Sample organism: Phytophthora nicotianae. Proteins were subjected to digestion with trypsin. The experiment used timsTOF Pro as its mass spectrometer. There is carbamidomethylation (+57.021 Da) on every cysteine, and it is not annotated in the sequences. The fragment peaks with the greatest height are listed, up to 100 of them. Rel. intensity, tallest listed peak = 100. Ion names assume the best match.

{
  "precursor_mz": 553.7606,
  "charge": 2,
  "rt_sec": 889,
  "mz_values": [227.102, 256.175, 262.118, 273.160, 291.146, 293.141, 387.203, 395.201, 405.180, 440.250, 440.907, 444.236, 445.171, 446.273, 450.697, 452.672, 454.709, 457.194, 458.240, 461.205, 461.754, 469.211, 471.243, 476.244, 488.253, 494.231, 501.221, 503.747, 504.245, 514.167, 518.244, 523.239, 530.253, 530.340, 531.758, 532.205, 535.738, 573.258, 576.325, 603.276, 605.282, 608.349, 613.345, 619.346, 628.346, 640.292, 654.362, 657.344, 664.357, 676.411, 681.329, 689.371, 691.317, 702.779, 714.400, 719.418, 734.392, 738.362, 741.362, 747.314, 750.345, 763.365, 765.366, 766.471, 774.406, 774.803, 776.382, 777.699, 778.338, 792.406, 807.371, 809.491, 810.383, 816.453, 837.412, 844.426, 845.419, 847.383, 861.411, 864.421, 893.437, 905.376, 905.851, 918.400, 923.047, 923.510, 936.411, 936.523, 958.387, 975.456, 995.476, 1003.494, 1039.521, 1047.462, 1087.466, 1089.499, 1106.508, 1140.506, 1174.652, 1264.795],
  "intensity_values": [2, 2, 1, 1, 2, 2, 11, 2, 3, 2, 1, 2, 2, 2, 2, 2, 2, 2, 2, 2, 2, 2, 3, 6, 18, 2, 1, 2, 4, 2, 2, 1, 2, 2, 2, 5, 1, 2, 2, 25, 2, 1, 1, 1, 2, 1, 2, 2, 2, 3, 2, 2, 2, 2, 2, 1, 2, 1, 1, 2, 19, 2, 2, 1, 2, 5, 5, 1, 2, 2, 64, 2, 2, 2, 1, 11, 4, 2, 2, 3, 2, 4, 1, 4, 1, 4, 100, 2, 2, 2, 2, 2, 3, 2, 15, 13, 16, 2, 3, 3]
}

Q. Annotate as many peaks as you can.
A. 387.203 = y3 +PDR; 488.253 = y4 +T; 603.276 = y5 +D; 750.345 = y6 +F; 807.371 = y7 +G; 936.411 = y8 +E; 518.244 = y9++ +V; 504.245 = b5; 293.141 = y5-H2O++; 918.400 = y8-H2O; 461.205 = int. FDTP

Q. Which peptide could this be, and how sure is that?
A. AVEGFDTPDR, probability 99%

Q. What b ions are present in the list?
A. b5.

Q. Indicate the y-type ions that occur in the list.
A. y3, y4, y5, y6, y7, y8 and y9.

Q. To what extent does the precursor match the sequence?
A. That is an error of +2.4 ppm, since the calculated m/z is 553.7593.

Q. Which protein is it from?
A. Serine protease (AM587_10015658, A0A0W8BW51), residues 145 to 154 (not unique: other genes encoding it, 3).